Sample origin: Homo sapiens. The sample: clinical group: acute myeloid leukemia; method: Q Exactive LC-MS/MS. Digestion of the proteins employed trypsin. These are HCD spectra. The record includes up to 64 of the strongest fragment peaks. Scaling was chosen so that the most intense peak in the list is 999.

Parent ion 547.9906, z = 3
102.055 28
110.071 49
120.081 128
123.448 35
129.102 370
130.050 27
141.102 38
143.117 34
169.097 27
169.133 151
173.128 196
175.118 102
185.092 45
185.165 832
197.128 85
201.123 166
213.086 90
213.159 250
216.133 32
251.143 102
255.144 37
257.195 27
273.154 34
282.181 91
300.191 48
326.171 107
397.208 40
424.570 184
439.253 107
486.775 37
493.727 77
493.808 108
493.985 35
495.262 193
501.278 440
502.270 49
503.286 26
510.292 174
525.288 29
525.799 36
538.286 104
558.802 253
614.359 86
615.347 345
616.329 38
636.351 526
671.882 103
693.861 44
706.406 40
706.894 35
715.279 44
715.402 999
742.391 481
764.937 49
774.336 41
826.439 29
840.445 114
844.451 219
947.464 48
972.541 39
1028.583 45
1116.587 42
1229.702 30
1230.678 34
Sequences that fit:
1) LVSLIGSKTQ(deam)IPTQR | 99%
PTMs: deamidation on Q10 | Precursor error: +2.3 ppm | Share of listed intensity explained: 57% | Backbone bonds with an ion: 10 of 14 | Protein: Proteasome subunit alpha type-1 (PSMA1, P25786) | Species: Homo sapiens | Measured neutral mass: 1640.950 Da | Order not fixed by the main ion series: G6-S7, T9-Q10, P12-Q14
Peak annotations:
- internal SL-CO, 173.128
- y1, 175.118
- a2, 185.165
- internal SL, 201.123
- b2, 213.159
- internal SK, 216.133
- y4 2+, 251.143
- internal GSK-H2O, 255.144
- internal GSK, 273.154
- b3-H2O, 282.181
- b3, 300.191
- y8 2+, 486.775
- y4, 501.278
- y14 3+, 510.292
- y10 2+, 558.802
- y5, 614.359
- y11 2+, 615.347
- y12 2+, 671.882
- y13-H2O 2+, 706.406
- y13-NH3 2+, 706.894
- y13 2+, 715.402
- y14 2+, 764.937
- y7-H2O, 826.439
- y7, 844.451
- y8, 972.541
- b10, 1028.583
- y10, 1116.587